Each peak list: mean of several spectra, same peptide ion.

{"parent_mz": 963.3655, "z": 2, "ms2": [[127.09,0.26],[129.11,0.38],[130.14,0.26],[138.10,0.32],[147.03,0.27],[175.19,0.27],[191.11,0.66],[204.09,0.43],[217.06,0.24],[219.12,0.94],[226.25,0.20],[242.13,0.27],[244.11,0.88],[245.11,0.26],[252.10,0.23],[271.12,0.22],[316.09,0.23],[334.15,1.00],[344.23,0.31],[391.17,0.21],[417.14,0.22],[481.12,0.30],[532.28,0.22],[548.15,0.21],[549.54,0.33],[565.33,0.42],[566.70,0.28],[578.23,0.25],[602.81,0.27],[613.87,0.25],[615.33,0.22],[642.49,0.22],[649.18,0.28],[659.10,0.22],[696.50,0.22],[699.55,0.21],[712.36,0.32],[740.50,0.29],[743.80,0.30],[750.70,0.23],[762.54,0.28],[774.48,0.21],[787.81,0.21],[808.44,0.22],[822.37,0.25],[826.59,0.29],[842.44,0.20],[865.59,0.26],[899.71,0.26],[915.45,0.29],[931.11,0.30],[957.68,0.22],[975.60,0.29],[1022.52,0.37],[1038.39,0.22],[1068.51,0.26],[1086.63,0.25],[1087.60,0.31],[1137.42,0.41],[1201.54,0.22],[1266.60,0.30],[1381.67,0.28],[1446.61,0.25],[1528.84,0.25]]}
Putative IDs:
1. M(ox)ADFDEDEMNM(ox)SSFPK (90%)
2. M(ox)ADFDEDEM(ox)NMSSFPK (5%)
Mods: oxidation on M1 and oxidation on M11
Formula: C79H116N18O32S3
Theoretical neutral mass: 1924.7165 Da
Explained intensity: 37%
Bond coverage: 10 of 15
Fragment ions (top candidate): b3 = 334.15 | b2 = 219.12 | y2 = 244.11 | a2 = 191.11 | y5 = 565.33 | y1-H2O = 129.11 | y6 = 712.36 | b4 = 481.12 | y1 = 147.03 | y9-H2O = 1068.51 | b5-H2O = 578.23 | b7-H2O = 822.37 | y9 = 1086.63 | b3-H2O = 316.09 | y10 = 1201.54 | y7-H2O = 808.44 | y3 = 391.17 | y2-H2O = 226.25

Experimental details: The analysed material came from Zea mays. MS2 fragmentation method: HCD. Low-resolution MS/MS; allow 0.5 m/z on fragment masses.